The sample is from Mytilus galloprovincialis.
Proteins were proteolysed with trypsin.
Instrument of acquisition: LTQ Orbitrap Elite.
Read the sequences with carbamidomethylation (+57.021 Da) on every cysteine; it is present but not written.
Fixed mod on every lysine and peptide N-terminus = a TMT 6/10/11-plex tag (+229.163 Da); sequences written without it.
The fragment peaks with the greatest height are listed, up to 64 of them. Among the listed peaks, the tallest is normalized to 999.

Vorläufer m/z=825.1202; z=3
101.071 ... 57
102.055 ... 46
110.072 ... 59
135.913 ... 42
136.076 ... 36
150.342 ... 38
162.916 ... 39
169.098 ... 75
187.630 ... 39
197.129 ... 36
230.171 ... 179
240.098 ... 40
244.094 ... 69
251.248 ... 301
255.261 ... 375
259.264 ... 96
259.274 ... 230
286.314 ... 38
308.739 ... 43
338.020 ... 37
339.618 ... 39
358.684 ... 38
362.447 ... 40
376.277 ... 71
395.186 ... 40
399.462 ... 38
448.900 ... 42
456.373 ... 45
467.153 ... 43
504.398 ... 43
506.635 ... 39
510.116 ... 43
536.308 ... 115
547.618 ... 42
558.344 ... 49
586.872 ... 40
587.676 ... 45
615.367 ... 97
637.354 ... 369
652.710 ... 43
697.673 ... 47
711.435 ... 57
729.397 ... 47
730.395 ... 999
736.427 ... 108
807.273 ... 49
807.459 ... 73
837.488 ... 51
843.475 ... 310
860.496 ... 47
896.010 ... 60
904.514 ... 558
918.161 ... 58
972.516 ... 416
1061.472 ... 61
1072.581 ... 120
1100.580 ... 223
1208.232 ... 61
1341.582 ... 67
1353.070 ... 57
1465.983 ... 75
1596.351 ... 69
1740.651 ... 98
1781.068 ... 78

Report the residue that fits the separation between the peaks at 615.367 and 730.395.
The separation is 115.028, consistent with aspartate (D) at residue mass 115.027.

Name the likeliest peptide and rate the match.
TNLGDIEQLLQDPAVTCK, confident

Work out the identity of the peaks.
immonium Q (101.071), immonium E (102.055), internal PA (169.098), whole tag (230.171), internal QD (244.094), y1 (376.277), y2 (536.308), b3 (558.344), b4 (615.367), y3 (637.354), b5 (730.395), y4 (736.427), y5 (807.459), b6 (843.475), y6 (904.514), b7 (972.516), a8 (1072.581), b8 (1100.580)

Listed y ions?
y1, y2, y3, y4, y5 and y6.

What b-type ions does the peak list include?
b3, b4, b5, b6, b7 and b8.